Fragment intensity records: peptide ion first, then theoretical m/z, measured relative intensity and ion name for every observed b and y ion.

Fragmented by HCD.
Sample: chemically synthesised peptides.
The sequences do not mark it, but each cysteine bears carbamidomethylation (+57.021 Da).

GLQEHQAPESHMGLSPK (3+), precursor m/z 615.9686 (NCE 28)
Masse 147.113, Int. 0.117 (y1+)
Masse 171.113, Int. 0.350 (b2+)
Masse 244.166, Int. 0.804 (y2+)
Masse 299.171, Int. 0.240 (b3+)
Masse 331.198, Int. 0.273 (y3+)
Masse 382.688, Int. 0.033 (b7++)
Masse 385.205, Int. 0.471 (y7++)
Masse 428.214, Int. 0.149 (b4+)
Masse 428.721, Int. 0.883 (y8++)
Masse 431.214, Int. 0.087 (b8++)
Masse 495.736, Int. 0.091 (b9++)
Masse 501.303, Int. 0.688 (y5+)
Masse 539.252, Int. 0.033 (b10++)
Masse 541.769, Int. 0.932 (y10++)
Masse 565.273, Int. 0.280 (b5+)
Masse 577.287, Int. 0.415 (y11++)
Masse 607.781, Int. 0.704 (b11++)
Masse 632.344, Int. 1.000 (y6+)
Masse 641.316, Int. 0.205 (y12++)
Masse 673.301, Int. 0.270 (b12++)
Masse 693.331, Int. 0.384 (b6+)
Masse 701.812, Int. 0.259 (b13++)
Masse 709.846, Int. 0.989 (y13++)
Masse 758.354, Int. 0.323 (b14++)
Masse 764.369, Int. 0.809 (b7+)
Masse 769.403, Int. 0.254 (y7+)
Masse 774.367, Int. 0.580 (y14++)
Masse 801.870, Int. 0.825 (b15++)
Masse 838.396, Int. 0.574 (y15++)
Masse 856.435, Int. 0.389 (y8+)
Masse 985.477, Int. 0.098 (y9+)
Masse 990.464, Int. 0.359 (b9+)
Masse 1077.496, Int. 0.228 (b10+)
Masse 1082.530, Int. 0.409 (y10+)
Masse 1153.567, Int. 0.162 (y11+)

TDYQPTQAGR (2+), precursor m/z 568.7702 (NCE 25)
Masse 175.119, Int. 0.010 (y1+)
Masse 217.082, Int. 0.103 (b2+)
Masse 232.140, Int. 0.020 (y2+)
Masse 303.178, Int. 0.027 (y3+)
Masse 315.172, Int. 0.028 (y6++)
Masse 379.201, Int. 0.013 (y7++)
Masse 380.145, Int. 0.121 (b3+)
Masse 431.236, Int. 0.014 (y4+)
Masse 460.733, Int. 0.080 (y8++)
Masse 508.204, Int. 0.150 (b4+)
Masse 532.284, Int. 0.023 (y5+)
Masse 629.337, Int. 1.000 (y6+)
Masse 757.395, Int. 0.115 (y7+)
Masse 920.458, Int. 0.064 (y8+)
Masse 1035.485, Int. 0.006 (y9+)

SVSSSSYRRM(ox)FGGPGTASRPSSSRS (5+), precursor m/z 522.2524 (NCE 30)
Masse 106.050, Int. 0.272 (y1+)
Masse 187.108, Int. 1.000 (b2+)
Masse 274.140, Int. 0.084 (b3+)
Masse 397.202, Int. 0.084 (y12+++)
Masse 432.220, Int. 0.140 (y8++)
Masse 467.739, Int. 0.143 (y9++)
Masse 518.263, Int. 0.162 (y10++)
Masse 546.773, Int. 0.314 (y11++)
Masse 585.285, Int. 0.229 (y17+++)
Masse 595.300, Int. 0.250 (y12++)
Masse 620.300, Int. 0.384 (y6+)
Masse 623.810, Int. 0.121 (y13++)
Masse 652.321, Int. 0.211 (y14++)

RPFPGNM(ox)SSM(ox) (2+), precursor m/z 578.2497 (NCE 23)
Masse 166.053, Int. 0.712 (y1+)
Masse 253.085, Int. 0.429 (y2+)
Masse 254.161, Int. 0.586 (b2+)
Masse 340.117, Int. 0.195 (y3+)
Masse 401.230, Int. 1.000 (b3+)
Masse 408.695, Int. 0.077 (b7++)
Masse 452.211, Int. 0.053 (b8++)
Masse 487.153, Int. 0.072 (y4+)
Masse 495.727, Int. 0.096 (b9++)
Masse 498.282, Int. 0.029 (b4+)
Masse 555.304, Int. 0.047 (b5+)
Masse 601.196, Int. 0.033 (y5+)
Masse 658.217, Int. 0.032 (y6+)
Masse 669.347, Int. 0.133 (b6+)
Masse 755.270, Int. 0.814 (y7+)
Masse 816.382, Int. 0.313 (b7+)
Masse 902.338, Int. 0.398 (y8+)
Masse 903.414, Int. 0.414 (b8+)
Masse 990.446, Int. 0.634 (b9+)
Masse 999.391, Int. 0.009 (y9+)

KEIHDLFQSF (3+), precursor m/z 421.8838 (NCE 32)
Masse 166.086, Int. 1.000 (y1+)
Masse 253.118, Int. 0.171 (y2+)
Masse 312.161, Int. 0.306 (b5++)
Masse 368.703, Int. 0.163 (b6++)
Masse 442.237, Int. 0.144 (b7++)
Masse 508.288, Int. 0.083 (b4+)
Masse 623.315, Int. 0.296 (b5+)
Masse 736.399, Int. 0.270 (b6+)
Masse 883.467, Int. 0.154 (b7+)

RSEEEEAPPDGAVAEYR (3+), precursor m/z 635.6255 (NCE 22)
Masse 175.119, Int. 0.004 (y1+)
Masse 319.169, Int. 0.009 (y5++)
Masse 338.182, Int. 0.020 (y2+)
Masse 354.687, Int. 0.002 (y6++)
Masse 373.183, Int. 0.003 (b3+)
Masse 380.659, Int. 0.024 (b6++)
Masse 416.178, Int. 0.049 (b7++)
Masse 464.704, Int. 0.022 (b8++)
Masse 467.225, Int. 0.015 (y3+)
Masse 489.238, Int. 0.014 (y9++)
Masse 502.226, Int. 0.007 (b4+)
Masse 513.230, Int. 0.006 (b9++)
Masse 537.764, Int. 1.000 (y10++)
Masse 538.262, Int. 0.569 (y4+)
Masse 570.744, Int. 0.003 (b10++)
Masse 573.283, Int. 0.028 (y11++)
Masse 599.255, Int. 0.022 (b11++)
Masse 631.268, Int. 0.016 (b5+)
Masse 634.773, Int. 0.043 (b12++)
Masse 637.330, Int. 0.041 (y5+)
Masse 684.307, Int. 0.019 (b13++)
Masse 708.367, Int. 0.013 (y6+)
Masse 719.826, Int. 0.006 (b14++)
Masse 760.311, Int. 0.094 (b6+)
Masse 765.389, Int. 0.032 (y7+)
Masse 784.347, Int. 0.002 (b15++)
Masse 831.348, Int. 0.570 (b7+)
Masse 880.416, Int. 0.026 (y8+)
Masse 928.401, Int. 0.005 (b8+)
Masse 977.469, Int. 0.143 (y9+)
Masse 1074.521, Int. 0.046 (y10+)
Masse 1140.480, Int. 0.003 (b10+)
Masse 1145.559, Int. 0.002 (y11+)
Masse 1197.502, Int. 0.004 (b11+)
Masse 1268.539, Int. 0.014 (b12+)